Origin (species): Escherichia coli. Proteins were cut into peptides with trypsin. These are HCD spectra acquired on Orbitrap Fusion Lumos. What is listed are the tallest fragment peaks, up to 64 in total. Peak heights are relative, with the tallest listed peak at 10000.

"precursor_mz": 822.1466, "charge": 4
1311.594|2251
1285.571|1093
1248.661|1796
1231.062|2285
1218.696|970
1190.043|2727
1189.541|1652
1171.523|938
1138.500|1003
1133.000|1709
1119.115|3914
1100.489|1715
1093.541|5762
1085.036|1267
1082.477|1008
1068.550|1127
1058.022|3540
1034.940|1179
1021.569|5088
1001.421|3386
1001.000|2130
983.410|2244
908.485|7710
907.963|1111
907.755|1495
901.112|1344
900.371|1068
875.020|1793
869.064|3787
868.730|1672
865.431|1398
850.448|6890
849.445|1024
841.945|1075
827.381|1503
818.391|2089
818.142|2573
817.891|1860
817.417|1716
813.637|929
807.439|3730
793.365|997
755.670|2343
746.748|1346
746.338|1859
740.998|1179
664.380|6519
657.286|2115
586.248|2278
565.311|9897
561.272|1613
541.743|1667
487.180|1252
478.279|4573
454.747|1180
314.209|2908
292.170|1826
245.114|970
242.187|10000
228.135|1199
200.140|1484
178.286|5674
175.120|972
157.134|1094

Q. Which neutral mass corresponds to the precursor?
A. Subtract 1.00728 from the m/z and multiply the result by 4: 3284.557 Da.

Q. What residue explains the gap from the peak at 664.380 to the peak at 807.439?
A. The residue mass of glutamate (E) with methylation is 143.058, which matches the gap of 143.059.

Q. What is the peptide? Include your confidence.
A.
* GDGEQVAGGETVANWDPHTM(ox)PVITE(me)VSGFVR, 0.85

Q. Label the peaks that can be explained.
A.
175.120	y1
478.279	y4
565.311	y5
664.380	y6
807.439	y7
908.485	y8
454.747	y8 2+
1021.569	y9
850.448	y15 2+
907.963	y16 2+
1001.000	y17 2+
1058.022	y18 2+
1093.541	y19 2+
487.180	b5
586.248	b6
657.286	b7
900.371	b10
1001.421	b11
1100.489	b12
1171.523	b13
1285.571	b14
1034.940	b20 2+
1133.000	b22 2+
1189.541	b23 2+
1311.594	b25 2+
1085.036	y19-NH3 2+
983.410	b11-H2O
1082.477	b12-H2O
1231.062	b24-H2O 2+
817.891	p-NH3 4+
200.140	QV-CO internal
228.135	QV internal
245.114	TE(me) internal
314.209	VIT internal
818.142	p-NH3 4+ 13C
818.391	p-NH3 4+ 13C2
1190.043	b23 2+ 13C

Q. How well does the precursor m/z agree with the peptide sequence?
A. The theoretical value, m/z 822.1425, yields a relative error of +5.0 ppm.

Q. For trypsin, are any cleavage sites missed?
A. No.